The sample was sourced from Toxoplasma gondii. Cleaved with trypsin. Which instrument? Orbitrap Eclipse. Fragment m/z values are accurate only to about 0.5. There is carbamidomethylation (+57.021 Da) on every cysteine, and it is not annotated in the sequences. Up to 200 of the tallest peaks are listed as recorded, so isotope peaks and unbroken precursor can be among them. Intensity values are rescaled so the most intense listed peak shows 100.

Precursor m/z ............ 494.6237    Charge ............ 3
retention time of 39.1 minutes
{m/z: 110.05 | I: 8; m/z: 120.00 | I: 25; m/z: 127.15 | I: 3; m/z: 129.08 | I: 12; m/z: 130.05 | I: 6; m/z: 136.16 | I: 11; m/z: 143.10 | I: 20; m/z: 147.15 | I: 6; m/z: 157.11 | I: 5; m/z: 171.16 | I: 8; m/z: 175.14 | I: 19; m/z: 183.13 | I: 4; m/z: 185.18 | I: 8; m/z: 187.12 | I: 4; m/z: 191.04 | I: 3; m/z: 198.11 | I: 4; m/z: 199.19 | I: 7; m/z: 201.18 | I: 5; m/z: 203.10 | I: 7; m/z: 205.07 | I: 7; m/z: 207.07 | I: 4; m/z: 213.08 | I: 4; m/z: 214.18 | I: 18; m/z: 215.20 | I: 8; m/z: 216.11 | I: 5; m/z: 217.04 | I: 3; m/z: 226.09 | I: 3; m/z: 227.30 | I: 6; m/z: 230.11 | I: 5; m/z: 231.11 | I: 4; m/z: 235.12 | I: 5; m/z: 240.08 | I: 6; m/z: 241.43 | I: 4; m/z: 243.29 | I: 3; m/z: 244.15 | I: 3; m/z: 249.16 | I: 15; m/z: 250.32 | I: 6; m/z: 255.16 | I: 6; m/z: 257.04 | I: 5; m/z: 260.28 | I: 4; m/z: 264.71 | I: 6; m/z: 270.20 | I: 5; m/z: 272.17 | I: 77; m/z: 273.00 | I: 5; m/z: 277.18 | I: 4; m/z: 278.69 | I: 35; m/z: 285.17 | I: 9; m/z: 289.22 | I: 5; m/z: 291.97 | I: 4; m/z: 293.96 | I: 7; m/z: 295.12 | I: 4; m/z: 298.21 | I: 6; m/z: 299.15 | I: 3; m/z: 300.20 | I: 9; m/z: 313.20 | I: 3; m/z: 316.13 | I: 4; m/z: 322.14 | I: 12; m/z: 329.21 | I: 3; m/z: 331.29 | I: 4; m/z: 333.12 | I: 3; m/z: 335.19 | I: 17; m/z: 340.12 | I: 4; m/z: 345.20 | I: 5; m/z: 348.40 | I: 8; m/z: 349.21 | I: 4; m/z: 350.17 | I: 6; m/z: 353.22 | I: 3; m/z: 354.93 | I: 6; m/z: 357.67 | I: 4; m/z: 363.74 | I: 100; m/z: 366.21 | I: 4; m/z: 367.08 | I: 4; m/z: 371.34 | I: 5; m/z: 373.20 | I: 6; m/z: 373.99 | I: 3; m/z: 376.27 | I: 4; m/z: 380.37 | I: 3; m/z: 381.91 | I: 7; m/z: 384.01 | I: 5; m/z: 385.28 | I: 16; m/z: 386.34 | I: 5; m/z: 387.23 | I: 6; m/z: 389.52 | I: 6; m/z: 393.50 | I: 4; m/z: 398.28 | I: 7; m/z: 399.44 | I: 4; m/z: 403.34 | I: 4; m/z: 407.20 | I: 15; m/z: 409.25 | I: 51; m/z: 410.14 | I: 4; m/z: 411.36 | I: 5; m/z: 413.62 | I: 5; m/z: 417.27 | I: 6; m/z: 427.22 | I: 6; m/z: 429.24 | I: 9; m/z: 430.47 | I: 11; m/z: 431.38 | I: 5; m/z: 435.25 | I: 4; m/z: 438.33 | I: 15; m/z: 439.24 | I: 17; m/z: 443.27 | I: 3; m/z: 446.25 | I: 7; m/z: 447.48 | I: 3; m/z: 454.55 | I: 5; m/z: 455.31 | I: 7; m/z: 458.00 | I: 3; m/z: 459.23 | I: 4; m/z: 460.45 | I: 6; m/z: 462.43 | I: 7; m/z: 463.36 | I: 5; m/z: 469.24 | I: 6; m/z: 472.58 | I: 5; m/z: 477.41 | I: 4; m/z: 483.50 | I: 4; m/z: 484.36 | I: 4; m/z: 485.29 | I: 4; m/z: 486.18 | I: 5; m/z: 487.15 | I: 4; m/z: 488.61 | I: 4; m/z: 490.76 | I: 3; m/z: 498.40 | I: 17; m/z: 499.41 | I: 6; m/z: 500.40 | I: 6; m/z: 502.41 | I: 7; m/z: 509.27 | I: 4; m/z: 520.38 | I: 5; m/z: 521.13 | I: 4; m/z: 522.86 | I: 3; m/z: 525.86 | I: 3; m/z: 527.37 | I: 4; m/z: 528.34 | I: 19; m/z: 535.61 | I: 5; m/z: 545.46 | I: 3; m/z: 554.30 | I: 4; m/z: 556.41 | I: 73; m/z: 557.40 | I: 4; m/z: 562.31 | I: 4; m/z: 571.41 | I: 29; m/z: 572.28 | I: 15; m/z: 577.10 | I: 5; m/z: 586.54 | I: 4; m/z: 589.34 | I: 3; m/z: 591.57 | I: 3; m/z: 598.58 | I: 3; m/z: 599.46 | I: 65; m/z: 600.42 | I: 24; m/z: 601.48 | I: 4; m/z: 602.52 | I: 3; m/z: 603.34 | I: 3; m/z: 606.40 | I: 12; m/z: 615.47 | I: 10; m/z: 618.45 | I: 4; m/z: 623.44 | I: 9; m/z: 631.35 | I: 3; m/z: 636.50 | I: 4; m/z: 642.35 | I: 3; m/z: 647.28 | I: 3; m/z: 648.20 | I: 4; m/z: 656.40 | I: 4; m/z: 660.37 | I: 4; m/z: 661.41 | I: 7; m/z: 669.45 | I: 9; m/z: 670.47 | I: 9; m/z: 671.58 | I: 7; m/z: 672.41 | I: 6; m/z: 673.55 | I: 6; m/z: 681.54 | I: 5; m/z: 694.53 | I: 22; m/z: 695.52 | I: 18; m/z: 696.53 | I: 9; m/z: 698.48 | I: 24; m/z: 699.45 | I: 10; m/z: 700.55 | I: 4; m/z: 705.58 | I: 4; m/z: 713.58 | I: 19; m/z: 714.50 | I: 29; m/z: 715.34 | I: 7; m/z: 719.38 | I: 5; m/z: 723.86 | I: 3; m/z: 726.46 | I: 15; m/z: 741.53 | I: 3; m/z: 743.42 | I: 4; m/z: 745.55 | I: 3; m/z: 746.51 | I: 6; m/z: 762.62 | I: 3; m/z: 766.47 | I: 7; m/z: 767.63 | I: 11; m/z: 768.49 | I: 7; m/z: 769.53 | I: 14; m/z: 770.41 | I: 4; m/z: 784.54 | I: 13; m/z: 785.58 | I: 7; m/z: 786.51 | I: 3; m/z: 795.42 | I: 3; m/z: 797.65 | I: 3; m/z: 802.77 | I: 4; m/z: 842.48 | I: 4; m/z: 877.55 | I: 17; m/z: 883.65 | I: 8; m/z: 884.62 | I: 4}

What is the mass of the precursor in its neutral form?
1480.849 Da, obtained as 3 × (m/z − 1.00728).

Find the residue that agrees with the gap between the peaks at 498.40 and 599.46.
Between the peaks lies a gap of 101.06, matching threonine (T), for which the residue mass is 101.05.

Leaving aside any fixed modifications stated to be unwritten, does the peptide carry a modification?
No modifications to list.

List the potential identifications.
RANSVAVANTIIPR
Certainty: very strong

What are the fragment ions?
272.17 y2, 599.46 y5, 698.48 b7, 600.42 y5 M+1, 175.14 y1, 713.58 y6, 528.34 b5, 498.40 y4, 385.28 y3, 769.53 b8, 784.54 y7, 129.08 a1, 699.45 b7 M+1, 300.20 b6^2 or y5^2, 429.24 b4, 883.65 y8 or b9, 785.58 y7 M+1, 499.41 y4 M+1, 386.34 y3 M+1, 770.41 b8 M+1

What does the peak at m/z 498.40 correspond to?
Ion y4 is the peak at m/z 498.40: the last 4 residues (IIPR), charge 1+.